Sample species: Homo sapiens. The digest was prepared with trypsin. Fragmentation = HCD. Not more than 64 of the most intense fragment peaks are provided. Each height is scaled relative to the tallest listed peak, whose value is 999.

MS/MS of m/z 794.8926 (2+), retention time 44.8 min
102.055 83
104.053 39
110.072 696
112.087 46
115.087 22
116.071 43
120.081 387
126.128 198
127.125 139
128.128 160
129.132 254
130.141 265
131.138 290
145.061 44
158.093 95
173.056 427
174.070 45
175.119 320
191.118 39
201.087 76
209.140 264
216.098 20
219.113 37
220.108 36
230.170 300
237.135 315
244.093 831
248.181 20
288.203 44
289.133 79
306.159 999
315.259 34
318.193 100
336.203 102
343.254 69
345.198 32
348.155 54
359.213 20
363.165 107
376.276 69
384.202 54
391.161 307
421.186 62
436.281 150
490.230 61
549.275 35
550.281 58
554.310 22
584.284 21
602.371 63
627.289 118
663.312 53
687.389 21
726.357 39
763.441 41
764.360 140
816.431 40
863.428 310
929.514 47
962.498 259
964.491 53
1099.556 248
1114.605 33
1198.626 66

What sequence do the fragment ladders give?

The uncharged mass of the precursor at m/z 794.8926 (2+) is 1587.771 Da.

y ions, from the C-terminus, starting at water plus a proton (19.018):
y1 175.119: +156.101 = R
y2 306.159: +131.040 = M
y3 421.186: +115.027 = D
y5 663.312: +242.126 = perhaps E + L/I, or K + N (order unknown)
y6 764.360: +101.048 = T
y7 863.428: +99.068 = V
y8 962.498: +99.070 = V
y9 1099.556: +137.058 = H
y10 1198.626: +99.070 = V
Interval from the last y ion to the full peptide (MH+): 390.15 = residues not identified by this step

With a proton (1.007) as the starting point, the b ladder from the N-terminus reads:
b? 173.056: +172.049 = perhaps D + G (order unknown)
b? 244.093: +71.037 = A
b? 391.161: +147.068 = F
b? 490.230: +99.069 = V
b? 627.289: +137.059 = H
b? 726.357: +99.068 = V

That gives [gap 172.049]AFVHVVT[gap 242.126]DMR; these steps do not settle the rest.

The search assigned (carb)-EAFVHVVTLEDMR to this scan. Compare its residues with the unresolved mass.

(carb)-E weighs 172.048, for the gap of 172.049.
LE weighs 242.127, for the gap of 242.126.
Total: 1587.772 Da calculated, 1587.771 Da from the precursor.

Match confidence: 99%
Explained peaks: 306.159 -> y2 | 244.093 -> b2 | 110.072 -> imm. H | 173.056 -> b1 | 120.081 -> imm. F | 175.119 -> y1 | 237.135 -> internal VH | 863.428 -> y7 | 391.161 -> b3 | 209.140 -> internal VH-28 | 962.498 -> y8 | 1099.556 -> y9 | 764.360 -> y6 | 627.289 -> b5 | 363.165 -> a3 | 336.203 -> internal VHV | 158.093 -> y1-17 | 102.055 -> imm. E | 289.133 -> y2-17 | 1198.626 -> y10 | 421.186 -> y3 | 490.230 -> b4 | 550.281 -> y9^2 | 384.202 -> internal FVH | 663.312 -> y5 | 112.087 -> imm. R-17 | 145.061 -> a1 | 104.053 -> imm. M | 191.118 -> internal AF-28 | 726.357 -> b6 | 219.113 -> internal AF | 216.098 -> a2